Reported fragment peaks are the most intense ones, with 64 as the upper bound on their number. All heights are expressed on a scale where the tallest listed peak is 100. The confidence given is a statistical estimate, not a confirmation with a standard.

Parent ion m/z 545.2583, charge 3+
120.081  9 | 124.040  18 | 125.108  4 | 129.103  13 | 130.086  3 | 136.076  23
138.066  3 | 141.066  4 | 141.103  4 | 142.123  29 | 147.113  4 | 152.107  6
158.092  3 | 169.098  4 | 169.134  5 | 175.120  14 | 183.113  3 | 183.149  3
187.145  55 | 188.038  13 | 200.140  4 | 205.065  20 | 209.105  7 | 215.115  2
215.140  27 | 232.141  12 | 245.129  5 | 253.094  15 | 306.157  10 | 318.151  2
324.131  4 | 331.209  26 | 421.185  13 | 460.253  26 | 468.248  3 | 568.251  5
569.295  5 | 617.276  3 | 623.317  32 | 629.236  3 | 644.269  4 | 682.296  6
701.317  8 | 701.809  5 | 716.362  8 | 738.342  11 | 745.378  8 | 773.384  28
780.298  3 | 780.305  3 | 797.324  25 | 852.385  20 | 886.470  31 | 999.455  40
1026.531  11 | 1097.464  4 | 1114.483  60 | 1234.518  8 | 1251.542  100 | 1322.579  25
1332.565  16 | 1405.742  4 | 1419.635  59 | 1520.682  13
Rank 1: ITPAHDFNDYEVGR, 99%
Modified residues: none | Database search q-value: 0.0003 | Residues whose order the peaks leave open: none
Identified fragments: imm F = 120.081; imm Y = 136.076; internal PA-CO = 141.103; y1-NH3 = 158.092; internal PA = 169.098; y1 = 175.120; a2 = 187.145; internal AH = 209.105; y2-NH3 = 215.115; b2 = 215.140; y2 = 232.141; internal HD = 253.094; internal PAH = 306.157; internal AHD = 324.131; y3 = 331.209; internal PAHD = 421.185; y4 = 460.253; internal PAHDF = 568.251; y5 = 623.317; internal PAHDFN = 682.296; y12-H2O++ = 701.317; y6 = 738.342; y7 = 852.385; y8 = 999.455; y9-NH3 = 1097.464; y9 = 1114.483; y10-NH3 = 1234.518; y10 = 1251.542; y11 = 1322.579; y12 = 1419.635; y13 = 1520.682

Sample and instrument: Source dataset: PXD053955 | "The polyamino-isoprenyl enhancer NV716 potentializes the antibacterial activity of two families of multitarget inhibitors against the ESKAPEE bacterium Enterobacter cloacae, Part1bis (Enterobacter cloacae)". Sample origin: Enterobacter cloacae. Proteins were proteolysed with trypsin. Measurements were performed with Q Exactive Plus as the instrument. Charge deconvolution was applied to those fragments whose charge was readable.